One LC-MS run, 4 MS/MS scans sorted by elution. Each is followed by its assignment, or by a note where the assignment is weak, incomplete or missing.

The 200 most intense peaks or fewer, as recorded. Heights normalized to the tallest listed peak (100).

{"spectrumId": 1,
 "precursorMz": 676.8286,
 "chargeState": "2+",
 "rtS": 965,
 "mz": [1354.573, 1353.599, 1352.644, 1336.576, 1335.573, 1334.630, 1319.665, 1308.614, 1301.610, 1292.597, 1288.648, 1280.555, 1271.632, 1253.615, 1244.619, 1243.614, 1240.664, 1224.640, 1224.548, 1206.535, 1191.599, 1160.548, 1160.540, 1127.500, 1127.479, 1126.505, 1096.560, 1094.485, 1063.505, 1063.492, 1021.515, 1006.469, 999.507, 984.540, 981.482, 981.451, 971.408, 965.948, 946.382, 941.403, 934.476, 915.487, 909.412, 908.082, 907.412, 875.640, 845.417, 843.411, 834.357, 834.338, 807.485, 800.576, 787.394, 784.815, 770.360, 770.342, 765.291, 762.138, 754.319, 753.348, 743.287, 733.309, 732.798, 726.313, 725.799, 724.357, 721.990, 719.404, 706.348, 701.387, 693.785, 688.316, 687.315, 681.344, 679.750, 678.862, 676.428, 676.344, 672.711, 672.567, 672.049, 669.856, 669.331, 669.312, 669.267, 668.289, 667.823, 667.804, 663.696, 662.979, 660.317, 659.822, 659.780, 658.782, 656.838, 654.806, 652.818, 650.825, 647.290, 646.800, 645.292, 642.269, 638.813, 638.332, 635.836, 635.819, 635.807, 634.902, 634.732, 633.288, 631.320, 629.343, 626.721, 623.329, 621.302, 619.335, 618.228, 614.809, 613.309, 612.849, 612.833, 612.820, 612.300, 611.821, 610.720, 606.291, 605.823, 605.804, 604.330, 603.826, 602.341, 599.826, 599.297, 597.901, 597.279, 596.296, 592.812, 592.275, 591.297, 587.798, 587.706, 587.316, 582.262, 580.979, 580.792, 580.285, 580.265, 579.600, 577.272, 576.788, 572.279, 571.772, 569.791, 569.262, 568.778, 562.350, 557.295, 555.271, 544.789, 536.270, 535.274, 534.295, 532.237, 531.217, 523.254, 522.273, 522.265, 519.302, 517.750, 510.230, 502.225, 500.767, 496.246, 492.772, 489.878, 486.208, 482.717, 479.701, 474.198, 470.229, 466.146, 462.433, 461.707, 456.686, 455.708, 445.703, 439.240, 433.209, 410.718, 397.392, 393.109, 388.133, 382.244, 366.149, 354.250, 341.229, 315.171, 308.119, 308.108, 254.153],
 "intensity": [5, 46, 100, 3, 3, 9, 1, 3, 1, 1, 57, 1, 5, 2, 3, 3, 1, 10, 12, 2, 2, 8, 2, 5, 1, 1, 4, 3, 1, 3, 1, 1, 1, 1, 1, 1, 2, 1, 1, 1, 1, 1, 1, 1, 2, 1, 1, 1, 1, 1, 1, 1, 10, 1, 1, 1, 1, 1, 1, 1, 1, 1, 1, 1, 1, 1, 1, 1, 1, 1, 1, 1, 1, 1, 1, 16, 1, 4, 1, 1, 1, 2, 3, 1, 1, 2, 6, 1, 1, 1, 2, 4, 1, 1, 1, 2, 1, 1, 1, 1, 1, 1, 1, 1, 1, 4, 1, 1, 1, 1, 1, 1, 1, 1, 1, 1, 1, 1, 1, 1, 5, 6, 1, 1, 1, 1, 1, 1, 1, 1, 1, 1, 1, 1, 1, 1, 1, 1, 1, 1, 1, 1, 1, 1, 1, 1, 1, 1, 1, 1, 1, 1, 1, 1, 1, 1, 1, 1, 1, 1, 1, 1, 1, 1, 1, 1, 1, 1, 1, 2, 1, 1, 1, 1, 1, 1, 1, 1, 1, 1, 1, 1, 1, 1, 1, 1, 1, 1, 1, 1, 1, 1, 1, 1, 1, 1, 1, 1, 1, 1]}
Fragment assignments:
m/z 687.32: y5
m/z 834.36: y6
m/z 971.41: y7
m/z 486.21: y7++
m/z 1127.50: y9
m/z 1224.55: y10
m/z 382.24: b4
m/z 519.30: b5
m/z 522.27: y4-CH4SO
m/z 669.31: y5-H2O
m/z 907.41: y7-CH4SO
m/z 1063.51: y9-CH4SO
m/z 1160.55: y10-CH4SO
m/z 1206.54: y10-H2O
m/z 602.34: b6-CH4SO
m/z 1160.54: b10-H2O
m/z 354.25: a4
m/z 667.82: precursor-H2O++
m/z 1352.64: precursor
Best hit: KPGVHM[Oxidation]TM[Oxidation]TYR, probability 0.90
Formula: C57H93N17O17S2

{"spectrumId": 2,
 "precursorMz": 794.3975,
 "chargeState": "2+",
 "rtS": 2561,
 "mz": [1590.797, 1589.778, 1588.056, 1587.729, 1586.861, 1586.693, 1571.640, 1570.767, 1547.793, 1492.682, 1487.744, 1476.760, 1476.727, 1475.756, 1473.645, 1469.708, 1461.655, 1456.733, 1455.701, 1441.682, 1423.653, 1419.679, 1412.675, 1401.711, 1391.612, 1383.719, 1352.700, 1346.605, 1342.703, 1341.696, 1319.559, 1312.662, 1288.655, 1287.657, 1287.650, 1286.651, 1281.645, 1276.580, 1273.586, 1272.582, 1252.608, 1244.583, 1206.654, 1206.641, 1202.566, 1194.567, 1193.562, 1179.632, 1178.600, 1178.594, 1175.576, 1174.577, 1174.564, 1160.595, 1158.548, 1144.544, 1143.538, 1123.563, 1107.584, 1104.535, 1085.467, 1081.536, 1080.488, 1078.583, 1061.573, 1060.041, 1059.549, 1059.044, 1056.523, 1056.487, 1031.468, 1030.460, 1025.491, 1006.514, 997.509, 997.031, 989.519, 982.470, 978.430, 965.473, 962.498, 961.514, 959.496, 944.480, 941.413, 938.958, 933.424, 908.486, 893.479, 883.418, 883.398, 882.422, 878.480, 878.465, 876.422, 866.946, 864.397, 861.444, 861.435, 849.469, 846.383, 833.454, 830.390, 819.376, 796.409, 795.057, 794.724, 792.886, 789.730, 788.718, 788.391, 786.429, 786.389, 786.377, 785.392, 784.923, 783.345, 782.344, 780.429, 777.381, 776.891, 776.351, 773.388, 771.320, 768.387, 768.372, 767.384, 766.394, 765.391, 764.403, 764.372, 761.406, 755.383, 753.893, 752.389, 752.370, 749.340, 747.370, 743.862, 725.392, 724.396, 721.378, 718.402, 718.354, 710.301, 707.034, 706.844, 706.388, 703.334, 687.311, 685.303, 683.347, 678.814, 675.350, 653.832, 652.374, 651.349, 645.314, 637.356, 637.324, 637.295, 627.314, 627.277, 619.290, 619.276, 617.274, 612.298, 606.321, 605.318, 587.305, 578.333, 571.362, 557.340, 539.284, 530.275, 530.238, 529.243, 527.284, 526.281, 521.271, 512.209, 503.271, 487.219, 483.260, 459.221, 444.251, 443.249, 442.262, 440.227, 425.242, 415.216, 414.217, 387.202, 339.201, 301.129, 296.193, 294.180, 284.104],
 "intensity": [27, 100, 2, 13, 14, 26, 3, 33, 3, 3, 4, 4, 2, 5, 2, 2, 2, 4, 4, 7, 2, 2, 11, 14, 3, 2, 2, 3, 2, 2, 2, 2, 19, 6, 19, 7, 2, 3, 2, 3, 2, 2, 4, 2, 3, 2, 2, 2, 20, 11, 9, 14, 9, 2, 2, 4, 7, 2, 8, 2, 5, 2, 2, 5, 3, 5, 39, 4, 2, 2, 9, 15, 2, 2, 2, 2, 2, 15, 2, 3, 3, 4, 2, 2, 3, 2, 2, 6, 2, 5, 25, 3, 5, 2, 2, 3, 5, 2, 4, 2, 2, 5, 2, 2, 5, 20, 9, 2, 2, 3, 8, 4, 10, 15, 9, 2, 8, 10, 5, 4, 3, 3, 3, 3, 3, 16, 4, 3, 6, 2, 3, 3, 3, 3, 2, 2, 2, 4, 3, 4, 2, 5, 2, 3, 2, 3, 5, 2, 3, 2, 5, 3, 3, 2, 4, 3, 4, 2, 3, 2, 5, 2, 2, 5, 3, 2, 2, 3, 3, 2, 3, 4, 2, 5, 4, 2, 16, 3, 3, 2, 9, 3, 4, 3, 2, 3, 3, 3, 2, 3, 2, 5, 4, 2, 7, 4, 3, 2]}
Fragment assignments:
m/z 294.18: y2
m/z 637.36: y5
m/z 724.40: y6
m/z 861.44: y7
m/z 962.50: y8
m/z 1059.55: y9
m/z 530.28: y9++
m/z 1174.58: y10
m/z 1287.65: y11
m/z 1401.71: y12
m/z 301.13: b2
m/z 414.22: b3
m/z 529.24: b4
m/z 864.40: b7
m/z 1080.49: b9
m/z 1193.56: b10
m/z 1441.68: b12
m/z 706.39: y6-H2O
m/z 944.48: y8-H2O
m/z 521.27: y9-H2O++
m/z 1383.72: y12-H2O
m/z 284.10: b2-NH3
m/z 512.21: b4-NH3
m/z 846.38: b7-H2O
m/z 933.42: b8-H2O
m/z 1276.58: b11-H2O
m/z 1423.65: b12-H2O
m/z 785.39: precursor-H2O++
m/z 415.22: b3 isotope
m/z 1175.58: y10 isotope
m/z 1194.57: b10 isotope
m/z 1288.66: y11 isotope
Best hit: WNLDPTHSEITFK, probability 0.99
Formula: C73H106N18O22

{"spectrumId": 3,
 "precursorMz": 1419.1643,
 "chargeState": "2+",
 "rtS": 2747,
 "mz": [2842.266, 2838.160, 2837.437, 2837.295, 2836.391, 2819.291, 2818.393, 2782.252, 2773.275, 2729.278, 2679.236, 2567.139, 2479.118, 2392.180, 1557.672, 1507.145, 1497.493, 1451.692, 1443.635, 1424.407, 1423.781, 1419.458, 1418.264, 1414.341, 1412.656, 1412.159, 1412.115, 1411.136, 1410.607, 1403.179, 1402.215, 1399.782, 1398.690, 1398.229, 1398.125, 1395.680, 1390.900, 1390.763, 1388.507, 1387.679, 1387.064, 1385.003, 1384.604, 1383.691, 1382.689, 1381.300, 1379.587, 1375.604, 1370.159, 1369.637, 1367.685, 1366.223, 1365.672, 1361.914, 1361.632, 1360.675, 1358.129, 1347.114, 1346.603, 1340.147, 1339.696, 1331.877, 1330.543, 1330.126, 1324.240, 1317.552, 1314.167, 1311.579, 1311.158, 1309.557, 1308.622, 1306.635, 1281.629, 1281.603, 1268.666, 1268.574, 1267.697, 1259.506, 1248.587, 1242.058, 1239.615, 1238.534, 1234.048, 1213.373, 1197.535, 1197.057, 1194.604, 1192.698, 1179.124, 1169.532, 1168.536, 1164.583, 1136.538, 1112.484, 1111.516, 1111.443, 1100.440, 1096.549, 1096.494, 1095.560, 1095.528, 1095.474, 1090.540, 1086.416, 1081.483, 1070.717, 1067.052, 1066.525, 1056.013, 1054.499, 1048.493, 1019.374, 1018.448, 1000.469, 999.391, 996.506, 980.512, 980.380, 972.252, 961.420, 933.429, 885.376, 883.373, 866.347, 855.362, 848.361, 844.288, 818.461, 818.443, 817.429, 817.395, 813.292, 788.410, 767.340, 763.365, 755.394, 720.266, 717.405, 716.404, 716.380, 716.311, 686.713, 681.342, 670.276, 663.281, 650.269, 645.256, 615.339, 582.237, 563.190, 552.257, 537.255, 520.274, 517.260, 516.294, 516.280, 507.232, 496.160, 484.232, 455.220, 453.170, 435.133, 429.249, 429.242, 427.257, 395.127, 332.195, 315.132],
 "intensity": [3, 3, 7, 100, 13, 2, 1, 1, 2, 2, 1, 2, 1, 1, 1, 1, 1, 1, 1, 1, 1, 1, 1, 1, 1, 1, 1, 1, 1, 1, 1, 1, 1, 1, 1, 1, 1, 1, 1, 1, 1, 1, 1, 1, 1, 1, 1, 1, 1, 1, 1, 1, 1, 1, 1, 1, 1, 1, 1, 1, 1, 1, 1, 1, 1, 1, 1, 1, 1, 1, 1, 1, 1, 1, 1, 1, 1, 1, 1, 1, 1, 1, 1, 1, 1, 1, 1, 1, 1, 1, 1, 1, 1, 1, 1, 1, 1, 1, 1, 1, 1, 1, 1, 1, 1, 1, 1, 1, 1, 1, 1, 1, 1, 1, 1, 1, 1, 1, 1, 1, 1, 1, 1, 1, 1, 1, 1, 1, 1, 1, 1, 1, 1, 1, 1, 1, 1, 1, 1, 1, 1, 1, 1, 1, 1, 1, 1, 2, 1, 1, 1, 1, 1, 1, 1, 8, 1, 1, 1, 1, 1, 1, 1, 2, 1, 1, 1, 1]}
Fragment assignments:
m/z 332.20: y3
m/z 429.25: y4
m/z 516.28: y5
m/z 980.51: y9
m/z 1095.53: y10
m/z 1194.60: y11
m/z 1281.63: y12
m/z 1395.68: y13
m/z 2479.12: y23
m/z 2679.24: y25
m/z 663.28: b7
m/z 883.37: b9
m/z 980.38: b10-H2O
m/z 2837.30: precursor
Best hit: SALSSGC[Carbamidomethyl]GYDIM[Oxidation]ALNSVDYTTVSPNAK, probability 0.30; else SAISSGC[Carbamidomethyl]GYDIM[Oxidation]ALNSVDYTTVSPNAK, probability 0.30
The sequence fits with Ile and with Leu.

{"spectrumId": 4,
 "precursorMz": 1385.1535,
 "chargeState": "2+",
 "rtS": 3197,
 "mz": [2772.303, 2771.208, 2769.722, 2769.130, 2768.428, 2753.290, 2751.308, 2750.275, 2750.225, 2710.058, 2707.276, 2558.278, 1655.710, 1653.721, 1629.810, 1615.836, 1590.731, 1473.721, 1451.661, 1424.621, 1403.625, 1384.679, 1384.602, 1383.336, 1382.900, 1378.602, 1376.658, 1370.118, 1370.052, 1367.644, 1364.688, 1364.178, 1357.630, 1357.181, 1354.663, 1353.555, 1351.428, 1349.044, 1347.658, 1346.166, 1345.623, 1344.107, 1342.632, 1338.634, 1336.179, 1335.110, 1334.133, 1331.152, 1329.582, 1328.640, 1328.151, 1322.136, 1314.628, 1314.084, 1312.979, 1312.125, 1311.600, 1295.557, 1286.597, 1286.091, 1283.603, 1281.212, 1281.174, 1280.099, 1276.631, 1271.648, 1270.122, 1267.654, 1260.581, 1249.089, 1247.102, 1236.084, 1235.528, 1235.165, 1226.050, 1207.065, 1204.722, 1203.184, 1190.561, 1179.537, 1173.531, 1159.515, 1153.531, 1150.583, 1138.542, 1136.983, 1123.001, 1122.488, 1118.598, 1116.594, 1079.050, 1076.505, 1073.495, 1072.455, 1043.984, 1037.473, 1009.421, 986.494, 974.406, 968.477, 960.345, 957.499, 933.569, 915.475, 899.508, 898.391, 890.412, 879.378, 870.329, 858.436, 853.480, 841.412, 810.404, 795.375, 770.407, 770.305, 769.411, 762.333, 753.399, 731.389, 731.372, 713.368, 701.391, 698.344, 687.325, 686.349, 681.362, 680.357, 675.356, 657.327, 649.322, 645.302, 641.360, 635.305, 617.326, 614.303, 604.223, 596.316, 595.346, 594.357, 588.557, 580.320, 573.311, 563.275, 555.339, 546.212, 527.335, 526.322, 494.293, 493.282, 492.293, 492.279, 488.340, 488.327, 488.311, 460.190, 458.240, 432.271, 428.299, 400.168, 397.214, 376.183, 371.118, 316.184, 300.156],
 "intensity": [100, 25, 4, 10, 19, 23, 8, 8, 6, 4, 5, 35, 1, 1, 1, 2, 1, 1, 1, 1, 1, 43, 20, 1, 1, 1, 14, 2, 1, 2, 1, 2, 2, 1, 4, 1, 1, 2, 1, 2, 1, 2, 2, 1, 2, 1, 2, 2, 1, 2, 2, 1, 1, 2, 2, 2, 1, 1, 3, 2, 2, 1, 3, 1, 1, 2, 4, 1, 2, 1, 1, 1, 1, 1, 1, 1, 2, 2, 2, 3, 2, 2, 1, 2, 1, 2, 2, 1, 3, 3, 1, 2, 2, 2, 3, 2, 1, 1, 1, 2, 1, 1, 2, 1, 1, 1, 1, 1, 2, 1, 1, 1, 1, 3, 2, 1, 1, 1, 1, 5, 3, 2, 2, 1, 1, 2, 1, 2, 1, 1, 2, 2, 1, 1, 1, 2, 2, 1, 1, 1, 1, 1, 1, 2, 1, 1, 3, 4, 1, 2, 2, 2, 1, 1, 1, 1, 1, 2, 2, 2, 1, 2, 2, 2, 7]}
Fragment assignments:
m/z 492.28: y4
m/z 680.36: y6
m/z 795.38: y7
m/z 1424.62: y13
m/z 1122.49: y20++
m/z 300.16: b3
m/z 526.32: b5
m/z 769.41: b7
m/z 1116.59: b10
m/z 1473.72: b13
m/z 986.49: b9-NH3
m/z 681.36: y6 isotope
Best hit: DLALINESFINDQNNGTDDTSPTFK, probability 0.90
Formula: C118H181N31O46 | Taxon: Chryseobacterium nematophagum

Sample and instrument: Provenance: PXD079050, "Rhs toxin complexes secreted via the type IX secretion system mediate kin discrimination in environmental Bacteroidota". The analysed material came from Chryseobacterium nematophagum. The sample: material: culture supernatant (secreted proteins); time: overnight culture; extract: TCA precipitation. Cleaved with trypsin. Data were collected on timsTOF HT.